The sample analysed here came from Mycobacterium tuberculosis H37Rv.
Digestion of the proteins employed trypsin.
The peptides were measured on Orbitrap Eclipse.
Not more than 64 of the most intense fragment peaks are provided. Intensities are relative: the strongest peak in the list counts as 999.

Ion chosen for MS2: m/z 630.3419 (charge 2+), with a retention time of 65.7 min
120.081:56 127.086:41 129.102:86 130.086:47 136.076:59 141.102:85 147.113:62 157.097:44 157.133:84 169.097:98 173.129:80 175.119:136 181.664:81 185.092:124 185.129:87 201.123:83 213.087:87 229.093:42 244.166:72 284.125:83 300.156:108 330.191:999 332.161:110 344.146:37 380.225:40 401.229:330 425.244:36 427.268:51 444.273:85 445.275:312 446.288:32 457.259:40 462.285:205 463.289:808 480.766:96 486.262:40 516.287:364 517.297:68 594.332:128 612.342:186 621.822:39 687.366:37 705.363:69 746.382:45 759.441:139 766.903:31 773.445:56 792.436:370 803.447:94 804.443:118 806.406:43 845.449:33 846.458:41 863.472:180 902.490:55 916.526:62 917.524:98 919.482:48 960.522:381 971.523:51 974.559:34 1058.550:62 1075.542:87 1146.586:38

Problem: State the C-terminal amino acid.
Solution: R, arginine.

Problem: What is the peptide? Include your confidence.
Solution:
1) LADPAYIAAQAR | secure

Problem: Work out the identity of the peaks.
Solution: 136.076 = imm. Y, 157.133 = a2, 175.119 = y1, 185.129 = b2, 284.125 = int ADP, 300.156 = b3, 332.161 = int PAY, 480.766 = y9^2+, 516.287 = y5, 612.342 = y6-NH3, 621.822 = parent-NH3^2+, 792.436 = y7, 863.472 = y8, 960.522 = y9, 1075.542 = y10, 1146.586 = y11

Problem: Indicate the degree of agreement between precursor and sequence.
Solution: Against the calculated m/z of 630.3408, the error is +1.8 ppm.

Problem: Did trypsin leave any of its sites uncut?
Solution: The peptide contains none.

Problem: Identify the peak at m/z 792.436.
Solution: You are looking at y7 at m/z 792.436, which corresponds to the last 7 residues (YIAAQAR), charge 1+.